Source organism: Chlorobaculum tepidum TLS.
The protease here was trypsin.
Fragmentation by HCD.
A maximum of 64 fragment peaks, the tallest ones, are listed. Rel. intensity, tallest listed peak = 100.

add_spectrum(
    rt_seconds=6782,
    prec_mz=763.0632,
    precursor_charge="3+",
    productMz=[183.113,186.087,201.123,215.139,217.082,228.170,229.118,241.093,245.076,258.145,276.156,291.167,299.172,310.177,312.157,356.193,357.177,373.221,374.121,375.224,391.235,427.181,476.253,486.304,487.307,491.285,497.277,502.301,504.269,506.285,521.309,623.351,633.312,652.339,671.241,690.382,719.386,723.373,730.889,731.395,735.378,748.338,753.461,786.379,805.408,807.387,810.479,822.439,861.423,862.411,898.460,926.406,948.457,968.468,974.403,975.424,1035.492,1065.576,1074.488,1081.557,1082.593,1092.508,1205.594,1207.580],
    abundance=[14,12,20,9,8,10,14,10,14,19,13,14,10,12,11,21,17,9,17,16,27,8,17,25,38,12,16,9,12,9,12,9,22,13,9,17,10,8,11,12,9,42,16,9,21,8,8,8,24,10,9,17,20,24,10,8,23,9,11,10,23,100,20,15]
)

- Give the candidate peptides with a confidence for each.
  VKINANIGNSALGSSIDEEVEK (0.99)

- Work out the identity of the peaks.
  276.156 (y2+) | 375.224 (y3+) | 504.269 (y4+) | 633.312 (y5+) | 748.338 (y6+) | 861.423 (y7+) | 948.457 (y8+) | 1035.492 (y9+) | 1092.508 (y10+) | 1205.594 (y11+) | 228.170 (b2+) | 753.461 (b7+) | 810.479 (b8+) | 506.285 (b10++) | 1082.593 (b11+) | 258.145 (y2-H2O+) | 1074.488 (y10-H2O+) | 623.351 (b6-NH3+) | 497.277 (b10-H2O++) | 1065.576 (b11-NH3+) | 186.087 (int. NA) | 217.082 (int. DE-CO) | 229.118 (int. ID) | 245.076 (int. DE) | 299.172 (int. INA) | 356.193 (int. ANIG) | 374.121 (int. DEE)
Probably co-isolated: LSEAPSHGM[+15.9949]PALLYDAQSIGSK (3+), giving 201.123 (b2+) | 291.167 (y3+) | 491.285 (y5+) | 690.382 (y7+) | 805.408 (y8+) | 926.406 (b9+) | 968.468 (y9+) | 1081.557 (y10+) | 1207.580 (b12+)